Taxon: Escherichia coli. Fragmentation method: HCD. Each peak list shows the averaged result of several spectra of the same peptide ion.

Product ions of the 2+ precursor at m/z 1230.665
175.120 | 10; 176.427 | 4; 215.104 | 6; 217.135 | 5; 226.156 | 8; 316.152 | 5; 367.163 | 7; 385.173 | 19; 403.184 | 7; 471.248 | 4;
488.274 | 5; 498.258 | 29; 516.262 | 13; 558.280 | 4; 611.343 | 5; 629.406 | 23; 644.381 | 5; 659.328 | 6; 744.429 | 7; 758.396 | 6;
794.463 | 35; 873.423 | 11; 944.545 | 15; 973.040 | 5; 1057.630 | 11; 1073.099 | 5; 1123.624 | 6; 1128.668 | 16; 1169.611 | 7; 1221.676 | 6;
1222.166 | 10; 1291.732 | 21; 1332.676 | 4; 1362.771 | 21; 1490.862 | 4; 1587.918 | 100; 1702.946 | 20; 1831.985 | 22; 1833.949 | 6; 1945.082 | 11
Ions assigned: [(1587.918, "y14"), (794.463, "y14^2+"), (498.258, "b5-H2O"), (629.406, "y5"), (1291.732, "y11"), (1362.771, "y12"), (1702.946, "y15"), (385.173, "b4-H2O"), (1128.668, "y10"), (944.545, "y8"), (1057.630, "y9"), (873.423, "b8"), (175.120, "y1"), (1222.166, "p-NH3^2+"), (226.156, "PK internal"), (744.429, "y6"), (1169.611, "b11"), (403.184, "b4"), (1123.624, "y20^2+"), (758.396, "b7"), (215.104, "b2"), (1221.676, "p-H2O^2+"), (316.152, "b3"), (611.343, "b6-H2O"), (644.381, "PKAYAL internal"), (1073.099, "y19^2+"), (471.248, "LLED internal"), (1332.676, "b12"), (1490.862, "y13")]
Rank 1: DVTSLLEDPKAYALSIDLLVER
Confidence: 99%
Modifications: none
Explained intensity: 83%
Backbone bonds with an ion: 14 of 21
Source protein: Adenine phosphoribosyltransferase (apt, P69503)
Position in protein: 30-51
Organism: Escherichia coli
Order taken from the database: D1-V2, L5-E7, S15-I16, L18-E21